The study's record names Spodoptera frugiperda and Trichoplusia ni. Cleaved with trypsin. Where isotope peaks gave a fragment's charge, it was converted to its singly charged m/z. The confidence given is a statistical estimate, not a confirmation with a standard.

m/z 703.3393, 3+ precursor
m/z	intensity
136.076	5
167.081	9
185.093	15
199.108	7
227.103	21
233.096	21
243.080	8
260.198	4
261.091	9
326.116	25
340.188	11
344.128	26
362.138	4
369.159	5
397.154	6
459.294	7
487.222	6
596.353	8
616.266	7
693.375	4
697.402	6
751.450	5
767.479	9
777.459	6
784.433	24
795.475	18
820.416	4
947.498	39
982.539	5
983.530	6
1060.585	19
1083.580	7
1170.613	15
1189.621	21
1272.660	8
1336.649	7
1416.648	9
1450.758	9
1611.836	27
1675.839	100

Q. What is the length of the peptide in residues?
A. Residue count: 18.

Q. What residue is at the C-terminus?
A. Residue: lysine (K).

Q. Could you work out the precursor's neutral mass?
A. First m/z − 1.00728, then × 3: 2106.996 Da.

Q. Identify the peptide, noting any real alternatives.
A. EMTAPELM(+15.99)ELYSTHAQLK
Probability: 99%
Other possibilities: none

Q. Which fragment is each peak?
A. 260.198 [y2], 459.294 [y4], 596.353 [y5], 697.402 [y6], 784.433 [y7], 947.498 [y8], 1060.585 [y9], 1189.621 [y10], 1336.649 [y11], 1675.839 [y14], 261.091 [b2], 362.138 [b3], 1272.660 [y11-CH4SO], 1611.836 [y14-CH4SO], 243.080 [b2-H2O], 344.128 [b3-H2O], 233.096 [a2], 199.108 [PE-CO internal], 227.103 [PE internal], 340.188 [PEL internal], 487.222 [PELM(+15.99) internal], 616.266 [PELM(+15.99)E internal], 136.076 [imm Y]

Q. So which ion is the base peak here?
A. m/z 1675.839 is y14: the last 14 residues (PELMELYSTHAQLK), charge 1+.

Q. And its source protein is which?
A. Phenylalanine--tRNA ligase beta subunit (SFRICE_016625, A0A2H1X2X4, Spodoptera frugiperda), residues 190 to 207 (not unique: other genes encoding it, 2).

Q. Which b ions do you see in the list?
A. b2 and b3.

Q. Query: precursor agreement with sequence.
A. Calc. m/z 703.3395, error -0.2 ppm.